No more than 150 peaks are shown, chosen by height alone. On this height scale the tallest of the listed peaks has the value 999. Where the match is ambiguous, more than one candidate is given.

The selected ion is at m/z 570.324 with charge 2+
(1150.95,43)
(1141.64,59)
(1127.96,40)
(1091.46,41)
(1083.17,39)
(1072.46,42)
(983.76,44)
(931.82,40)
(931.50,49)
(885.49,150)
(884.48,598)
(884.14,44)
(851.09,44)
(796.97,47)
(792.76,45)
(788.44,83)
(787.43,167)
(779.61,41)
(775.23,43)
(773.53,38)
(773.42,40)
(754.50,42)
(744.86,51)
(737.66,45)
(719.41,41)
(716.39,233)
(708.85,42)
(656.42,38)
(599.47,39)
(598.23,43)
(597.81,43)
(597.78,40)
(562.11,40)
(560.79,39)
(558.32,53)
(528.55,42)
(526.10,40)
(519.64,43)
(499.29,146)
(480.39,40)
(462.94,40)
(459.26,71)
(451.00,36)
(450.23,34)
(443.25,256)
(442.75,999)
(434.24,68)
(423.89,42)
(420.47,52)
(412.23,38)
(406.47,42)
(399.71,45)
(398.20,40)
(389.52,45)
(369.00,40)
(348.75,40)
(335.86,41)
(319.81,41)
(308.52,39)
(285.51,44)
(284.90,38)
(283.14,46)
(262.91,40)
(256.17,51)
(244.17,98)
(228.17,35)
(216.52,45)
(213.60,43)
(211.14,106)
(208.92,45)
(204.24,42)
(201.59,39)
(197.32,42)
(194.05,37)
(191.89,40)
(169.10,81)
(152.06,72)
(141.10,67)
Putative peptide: AALPAGTVSGAPK, 0.99
Matched intensity: 55%
Bonds covered: 7 of 12
Source protein: anthranilate synthase (CHLRE_06g306601v5, A0A2K3DRC8)
Location: 497-509
Taxon: Chlamydomonas reinhardtii
Measured neutral mass: 1138.633 Da
Residues the ladder does not order: G6-T7, S9-A11, P12-K13
Fragment matches:
- 442.75: y10²⁺
- 884.48: y10
- 443.25: y10²⁺+i
- 716.39: y8
- 787.43: y9
- 885.49: y10+i
- 499.29: y11²⁺
- 211.14: int. LP
- 244.17: y2
- 788.44: y9+i
- 169.10: int. PA
- 459.26: y5
- 141.10: int. PA-CO
- 558.32: y6
- 256.17: b3
- 228.17: a3

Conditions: Species of origin: Chlamydomonas reinhardtii. Recorded for this sample: material: soluble secretome of mating gametes; extract: SDS-PAGE gel slice, tryptic digest. Digestion: trypsin. Instrument used: Orbitrap Fusion.